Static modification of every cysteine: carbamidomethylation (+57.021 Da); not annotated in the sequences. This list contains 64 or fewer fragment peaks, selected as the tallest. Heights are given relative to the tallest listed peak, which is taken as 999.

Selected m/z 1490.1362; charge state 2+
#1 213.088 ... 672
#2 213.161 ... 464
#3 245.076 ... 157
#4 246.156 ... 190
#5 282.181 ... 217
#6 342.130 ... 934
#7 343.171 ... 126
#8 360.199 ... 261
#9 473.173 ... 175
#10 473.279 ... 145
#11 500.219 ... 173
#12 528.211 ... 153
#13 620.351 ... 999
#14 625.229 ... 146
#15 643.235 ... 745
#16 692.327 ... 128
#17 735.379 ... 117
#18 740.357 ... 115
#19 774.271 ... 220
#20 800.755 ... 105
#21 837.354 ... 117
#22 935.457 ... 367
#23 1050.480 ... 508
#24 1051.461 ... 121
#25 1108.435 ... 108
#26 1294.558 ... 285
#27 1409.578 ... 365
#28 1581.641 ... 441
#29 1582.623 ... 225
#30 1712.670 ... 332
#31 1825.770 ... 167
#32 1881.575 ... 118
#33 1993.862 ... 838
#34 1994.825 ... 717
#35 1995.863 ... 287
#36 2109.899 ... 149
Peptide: VLMPDEWDPALMGDDEDDEADFINAR
Estimated confidence: very strong
Elemental formula: C127H187N31O48S2 | Theoretical neutral mass: 2978.2586 Da | Mass error: -0.3 ppm | Intensity explained: 76% | Backbone bonds with an ion: 14 of 25 | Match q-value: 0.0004 | Species: Chlamydomonas reinhardtii | Residues the ladder does not order: V1-L2, M3-D8, P9-A10, G13-D14, E16-D17, E19-A20, A25-R26
Peak labels:
  620.35 y5
  342.13 int PDE
  1993.86 y18
  643.24 int PDEWD
  213.09 int PD
  1050.48 y9
  213.16 b2
  1581.64 y14
  935.46 y8
  1409.58 y12
  1712.67 y15
  1294.56 y11
  360.20 y3
  282.18 int PAL
  246.16 y2
  473.17 int MPDE
  1825.77 y16
  245.08 int DE
  528.21 int PDEW
  473.28 y4
  343.17 y3-NH3
  735.38 y6

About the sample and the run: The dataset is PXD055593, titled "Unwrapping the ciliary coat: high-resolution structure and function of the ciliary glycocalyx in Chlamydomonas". Taxon: Chlamydomonas reinhardtii. Recorded for this sample: strain: M32; genotype: wild type; material: isolated cilia. Cleaved with trypsin. Precursors were fragmented using HCD; instrument: Q Exactive HF.